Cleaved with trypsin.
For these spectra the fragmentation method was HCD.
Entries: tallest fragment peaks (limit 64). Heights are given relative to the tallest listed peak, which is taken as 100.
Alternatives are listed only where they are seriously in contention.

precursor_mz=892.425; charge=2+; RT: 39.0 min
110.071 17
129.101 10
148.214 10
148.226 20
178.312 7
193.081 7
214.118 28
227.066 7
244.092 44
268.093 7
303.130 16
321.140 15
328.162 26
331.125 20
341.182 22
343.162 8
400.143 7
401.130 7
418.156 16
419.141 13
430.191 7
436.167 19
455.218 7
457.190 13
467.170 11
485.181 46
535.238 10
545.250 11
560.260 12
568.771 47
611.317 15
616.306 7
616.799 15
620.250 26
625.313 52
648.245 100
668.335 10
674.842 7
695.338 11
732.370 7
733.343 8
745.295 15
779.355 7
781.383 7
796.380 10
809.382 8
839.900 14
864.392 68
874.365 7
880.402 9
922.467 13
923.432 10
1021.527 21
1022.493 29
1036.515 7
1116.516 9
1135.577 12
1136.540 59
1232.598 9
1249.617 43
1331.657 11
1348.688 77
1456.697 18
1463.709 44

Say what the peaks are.
193.081 → y2
214.118 → b2
244.092 → int DQ
303.130 → y3-18
321.140 → y3
328.162 → b3
331.125 → int DQS
341.182 → int PDK
343.162 → int VDQ
418.156 → y4-18
419.141 → y4-17
430.191 → int VDQS
436.167 → y4
535.238 → y5
560.260 → b11-17^2
568.771 → b11^2
616.306 → b12-18^2
616.799 → b12-17^2
625.313 → b12^2
668.335 → b6
674.842 → b13^2
732.370 → b14^2
796.380 → b15^2
839.900 → b16^2
880.402 → b8
1022.493 → b10
1116.516 → y11
1136.540 → b11
1232.598 → b12-17
1249.617 → b12
1331.657 → b13-17
1348.688 → b13
1456.697 → y14
1463.709 → b14

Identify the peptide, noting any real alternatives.
VNNPDKPDAANLVDQSS, 99%

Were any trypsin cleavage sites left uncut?
No missed cleavages.

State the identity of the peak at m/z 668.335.
m/z 668.335 = b6; the first 6 residues (VNNPDK), charge 1+.

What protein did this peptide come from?
Peptidase S9, prolyl oligopeptidase (FGENESH: predicted gene_3.39, A0A0K3CAQ3, Rhodotorula toruloides), residues 220 to 236.